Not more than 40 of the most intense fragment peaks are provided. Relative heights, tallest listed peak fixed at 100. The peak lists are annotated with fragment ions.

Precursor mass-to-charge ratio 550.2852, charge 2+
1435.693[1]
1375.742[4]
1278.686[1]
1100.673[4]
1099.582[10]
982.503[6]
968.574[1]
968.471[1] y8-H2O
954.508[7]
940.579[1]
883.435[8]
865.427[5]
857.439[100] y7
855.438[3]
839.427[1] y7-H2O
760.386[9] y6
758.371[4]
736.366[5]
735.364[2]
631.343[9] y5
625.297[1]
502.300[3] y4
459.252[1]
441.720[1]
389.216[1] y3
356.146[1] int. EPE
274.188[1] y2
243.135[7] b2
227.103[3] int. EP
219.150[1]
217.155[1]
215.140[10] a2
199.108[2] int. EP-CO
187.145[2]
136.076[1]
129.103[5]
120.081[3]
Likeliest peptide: LEPEELDRV (0.99)
PTMs: none
Molecular formula: C47H78N12O18
Calculated monoisotopic mass: 1098.5557 Da
Precursor error: +0.1 ppm
Matched intensity: 65%
Species: Homo sapiens
Measured neutral mass: 1098.556 Da

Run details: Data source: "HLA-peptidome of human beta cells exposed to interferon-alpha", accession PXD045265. The sample derives from Homo sapiens. Sample conditions: strain: ECN90 beta-cell line; material: pancreatic beta cells; treatment: interferon-alpha; fraction: odd HPLC fractions pool. The peptides were analyzed without enzymatic digestion. Analysis was carried out on Q Exactive HF.